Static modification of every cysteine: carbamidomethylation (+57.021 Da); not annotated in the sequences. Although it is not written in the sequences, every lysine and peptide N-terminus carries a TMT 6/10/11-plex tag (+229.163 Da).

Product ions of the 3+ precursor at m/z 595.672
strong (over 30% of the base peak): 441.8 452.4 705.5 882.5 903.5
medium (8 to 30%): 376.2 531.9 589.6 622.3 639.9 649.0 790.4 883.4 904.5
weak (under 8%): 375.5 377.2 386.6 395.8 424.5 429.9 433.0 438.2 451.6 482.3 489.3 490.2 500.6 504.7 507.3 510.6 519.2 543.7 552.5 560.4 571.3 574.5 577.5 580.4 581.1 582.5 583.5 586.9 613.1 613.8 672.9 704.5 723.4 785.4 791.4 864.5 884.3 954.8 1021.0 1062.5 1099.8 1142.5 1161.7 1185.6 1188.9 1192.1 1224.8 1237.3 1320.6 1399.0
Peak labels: 376.2 y1, 507.3 y2, 622.3 y3, 785.4 y4, 882.5 y5, 441.8 y5++, 790.4 b5, 395.8 b5++, 903.5 b6, 452.4 b6++, 582.5 b8++, 639.9 b9++, 705.5 b10++, 864.5 y5-H2O, 571.3 b3-H2O, 377.2 y1 13C, 791.4 b5 13C, 883.4 y5 13C, 904.5 b6 13C
Likeliest peptide: VFISNIPYDMK [0.99]
Modifications: only the fixed ones; Source protein: Myelin expression factor 2 (MYEF2, Q9P2K5); Organism: Homo sapiens; Precursor neutral mass: 1783.994 Da; Order taken from the database: V1-N5

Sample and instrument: Organism(s): Homo sapiens. Protease: trypsin. Spectra were recorded on Orbitrap Fusion using CID fragmentation. Fragments were measured at unit resolution, so match them within 0.5 m/z.